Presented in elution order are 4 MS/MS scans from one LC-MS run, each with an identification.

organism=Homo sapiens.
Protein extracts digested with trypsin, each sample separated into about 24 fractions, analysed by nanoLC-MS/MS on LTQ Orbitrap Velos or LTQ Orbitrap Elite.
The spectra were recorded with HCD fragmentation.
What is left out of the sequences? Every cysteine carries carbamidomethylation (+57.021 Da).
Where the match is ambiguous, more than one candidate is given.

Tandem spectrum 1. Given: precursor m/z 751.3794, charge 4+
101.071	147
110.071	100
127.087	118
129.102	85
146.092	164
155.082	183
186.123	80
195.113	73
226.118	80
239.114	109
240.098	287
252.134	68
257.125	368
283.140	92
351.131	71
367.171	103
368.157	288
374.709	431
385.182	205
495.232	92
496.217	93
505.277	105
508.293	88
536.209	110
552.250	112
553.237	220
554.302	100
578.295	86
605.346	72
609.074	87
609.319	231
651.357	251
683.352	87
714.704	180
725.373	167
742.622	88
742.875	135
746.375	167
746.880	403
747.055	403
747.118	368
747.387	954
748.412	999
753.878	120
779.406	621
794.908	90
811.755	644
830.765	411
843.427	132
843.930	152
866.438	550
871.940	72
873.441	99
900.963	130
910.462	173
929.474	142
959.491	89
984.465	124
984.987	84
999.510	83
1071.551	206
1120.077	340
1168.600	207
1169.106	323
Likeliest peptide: QQQQGPPPPQGKPQGPPQQGGHPPPPQGR 99%
Modifications: none | Precursor mass error: -4.5 ppm | Backbone bonds with an ion: 14 of 28 | Protein's organism: Homo sapiens | Observed mass: 3001.488 Da
Explained peaks: 101.071 = a1, 110.071 = imm(H), 127.087 = int. GP-CO, 155.082 = int. GP, 186.123 = int. GK, 195.113 = int. PP, 226.118 = int. PQ, 239.114 = b2-H2O, 240.098 = b2-NH3, 252.134 = int. GPP, 257.125 = b2, 283.140 = int. QGP, 367.171 = b3-H2O, 368.157 = b3-NH3, 374.709 = y7^2, 385.182 = b3, 495.232 = b4-H2O, 496.217 = b4-NH3, 552.250 = b5-H2O, 553.237 = b5-NH3, 554.302 = y5, 651.357 = y6, 714.704 = y21^3, 725.373 = y14^2, 746.880 = precursor-H2O^4, 747.055 = y22^3, 747.118 = precursor-NH3^4, 747.387 = y22^3 13C, 748.412 = y7, 753.878 = y15^2, 779.406 = y23^3, 811.755 = y24^3, 830.765 = y25^3, 866.438 = y17^2, 873.441 = y26^3, 929.474 = b18-H2O^2, 999.510 = y10, 1071.551 = y21^2, 1120.077 = y22^2, 1168.600 = y23^2, 1169.106 = y23^2 13C

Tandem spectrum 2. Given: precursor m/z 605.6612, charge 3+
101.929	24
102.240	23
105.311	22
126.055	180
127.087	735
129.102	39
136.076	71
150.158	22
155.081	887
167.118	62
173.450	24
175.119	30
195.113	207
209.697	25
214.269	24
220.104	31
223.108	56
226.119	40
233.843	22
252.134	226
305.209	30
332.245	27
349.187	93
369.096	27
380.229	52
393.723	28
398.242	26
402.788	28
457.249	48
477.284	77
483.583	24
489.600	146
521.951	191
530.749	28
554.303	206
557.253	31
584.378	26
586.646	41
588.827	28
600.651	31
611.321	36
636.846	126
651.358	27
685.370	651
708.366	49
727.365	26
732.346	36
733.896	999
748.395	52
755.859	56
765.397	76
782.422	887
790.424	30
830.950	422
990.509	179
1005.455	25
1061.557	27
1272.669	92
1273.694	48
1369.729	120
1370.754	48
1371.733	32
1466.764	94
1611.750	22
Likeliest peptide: GPPPPPPGKPQGPPPQGGR 99%
Modifications: none | Precursor mass error: +1.7 ppm | Backbone bonds with an ion: 11 of 18 | Protein's organism: Homo sapiens | Observed mass: 1813.962 Da
Explained peaks: 127.087 = a2, 155.081 = b2, 167.118 = int. PP-CO, 175.119 = y1, 195.113 = int. PP, 226.119 = int. PQ, 252.134 = b3, 349.187 = b4, 380.229 = int. PPGK, 477.284 = int. PPPGK, 521.951 = y16^3, 554.303 = b12^2, 611.321 = y6, 636.846 = y13^2, 651.358 = b14^2, 685.370 = y14^2, 733.896 = y15^2, 765.397 = y8, 782.422 = y16^2, 830.950 = y17^2, 990.509 = y10, 1272.669 = y13, 1369.729 = y14

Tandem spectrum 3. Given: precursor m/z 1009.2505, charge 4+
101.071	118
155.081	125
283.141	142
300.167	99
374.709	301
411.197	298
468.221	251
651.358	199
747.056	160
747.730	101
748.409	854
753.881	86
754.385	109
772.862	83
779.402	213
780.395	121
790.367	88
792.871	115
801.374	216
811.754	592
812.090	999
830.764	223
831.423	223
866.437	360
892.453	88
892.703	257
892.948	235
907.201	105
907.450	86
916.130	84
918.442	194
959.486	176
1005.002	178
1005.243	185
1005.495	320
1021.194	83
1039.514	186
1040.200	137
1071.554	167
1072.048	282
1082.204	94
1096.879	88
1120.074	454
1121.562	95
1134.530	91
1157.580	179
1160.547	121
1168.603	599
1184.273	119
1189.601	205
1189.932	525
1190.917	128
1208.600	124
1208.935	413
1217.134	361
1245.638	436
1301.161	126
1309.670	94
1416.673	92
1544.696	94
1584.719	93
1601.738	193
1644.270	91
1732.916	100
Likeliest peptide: GPQQGPPQQGGQQQQGPPPPQGKPQGPPQQGGHPPPPQGR 90%
Modifications: none | Precursor mass error: -1.9 ppm | Backbone bonds with an ion: 18 of 39 | Protein's organism: Homo sapiens | Observed mass: 4032.973 Da
Explained peaks: 101.071 = imm(Q), 155.081 = b2, 283.141 = b3, 374.709 = y7^2, 411.197 = b4, 468.221 = b5, 651.358 = y6, 747.056 = y22^3, 748.409 = y7, 753.881 = y15^2, 754.385 = y15^2 13C, 779.402 = y23^3, 811.754 = y24^3, 812.090 = y24^3 13C, 830.764 = y25^3, 866.437 = y17^2, 916.130 = y27^3, 918.442 = b9, 1005.002 = precursor-NH3^4, 1039.514 = y31^3, 1071.554 = y21^2, 1072.048 = y21^2 13C, 1082.204 = y32^3, 1120.074 = y22^2, 1160.547 = b12, 1168.603 = y23^2, 1189.601 = y35^3, 1189.932 = y35^3 13C, 1208.600 = y36^3, 1208.935 = y36^3 13C, 1217.134 = y24^2, 1245.638 = y25^2, 1301.161 = y26-NH3^2, 1309.670 = y26^2, 1416.673 = b14, 1584.719 = b16-NH3, 1601.738 = b16

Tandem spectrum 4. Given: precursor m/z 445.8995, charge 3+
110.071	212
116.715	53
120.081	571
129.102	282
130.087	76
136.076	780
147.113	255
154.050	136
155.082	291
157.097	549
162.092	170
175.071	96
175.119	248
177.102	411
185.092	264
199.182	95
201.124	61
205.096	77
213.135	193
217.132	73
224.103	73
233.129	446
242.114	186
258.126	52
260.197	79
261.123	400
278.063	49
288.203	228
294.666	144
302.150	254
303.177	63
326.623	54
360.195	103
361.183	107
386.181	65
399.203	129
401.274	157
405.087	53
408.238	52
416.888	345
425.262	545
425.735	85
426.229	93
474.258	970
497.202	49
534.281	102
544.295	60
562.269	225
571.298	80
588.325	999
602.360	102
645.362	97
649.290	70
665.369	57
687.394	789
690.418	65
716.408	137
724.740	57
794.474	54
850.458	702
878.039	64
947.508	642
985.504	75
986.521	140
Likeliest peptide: SPGFPYVYHIR 99%
Modifications: none | Precursor mass error: -0.4 ppm | Backbone bonds with an ion: 10 of 10 | Protein's organism: Homo sapiens | Observed mass: 1334.677 Da
Explained peaks: 110.071 = imm(H), 120.081 = imm(F), 136.076 = imm(Y), 155.082 = int. PG, 157.097 = a2, 175.119 = y1, 177.102 = int. GF-CO, 185.092 = b2, 205.096 = int. GF, 213.135 = y3^2, 224.103 = b3-H2O, 233.129 = int. PY-CO, 242.114 = b3, 261.123 = int. PY, 288.203 = y2, 294.666 = y4^2, 302.150 = int. PGF, 399.203 = int. PGFP, 408.238 = y3-NH3, 416.888 = y10^3, 425.262 = y3, 425.735 = y6^2, 474.258 = y7^2, 562.269 = int. PGFPY, 571.298 = y4-NH3, 588.325 = y4, 687.394 = y5, 850.458 = y6, 947.508 = y7